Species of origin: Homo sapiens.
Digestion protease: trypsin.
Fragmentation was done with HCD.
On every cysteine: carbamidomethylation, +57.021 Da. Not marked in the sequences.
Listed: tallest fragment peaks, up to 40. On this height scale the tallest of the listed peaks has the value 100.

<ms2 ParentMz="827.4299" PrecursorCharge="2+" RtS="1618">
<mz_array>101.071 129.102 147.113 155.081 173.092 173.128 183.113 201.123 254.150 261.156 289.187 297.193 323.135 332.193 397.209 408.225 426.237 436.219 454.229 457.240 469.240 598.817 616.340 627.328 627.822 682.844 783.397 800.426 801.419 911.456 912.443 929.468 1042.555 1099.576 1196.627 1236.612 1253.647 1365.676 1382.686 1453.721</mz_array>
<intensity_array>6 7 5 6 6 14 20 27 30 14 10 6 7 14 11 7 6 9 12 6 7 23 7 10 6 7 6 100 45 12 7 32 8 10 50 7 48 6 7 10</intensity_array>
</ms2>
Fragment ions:
- 147.113: y1 +K
- 261.156: y2 +N
- 332.193: y3 +A
- 616.340: y6 +GNI
- 800.426: y8 +PS
- 929.468: y9 +E
- 1042.555: y10 +L
- 1099.576: y11 +G
- 1196.627: y12 +P
- 598.817: y12^2+
- 1253.647: y13 +G
- 627.328: y13^2+
- 201.123: b2 +VT
- 457.240: b5 +AQG
- 129.102: y1-H2O
- 783.397: y8-NH3
- 911.456: y9-H2O
- 912.443: y9-NH3
- 1236.612: y13-NH3
- 682.844: y14-NH3^2+
- 183.113: b2-H2O
- 254.150: b3-H2O
- 173.128: a2
- 155.081: int(GP)
- 173.092: int(TA)
- 397.209: int(PGLE)
- 469.240: int(PSGNI)
- 101.071: Q immonium
Candidates, best first:
1. VTAQGPGLEPSGNIANK selected as M+1, more likely than not
2. VTAQ(deam)GPGLEPSGNIANK, less likely
From protein: Filamin-A (FLNA, P21333) | Protein's organism: Homo sapiens | Measured neutral mass: 1652.845 Da (M+1 peak)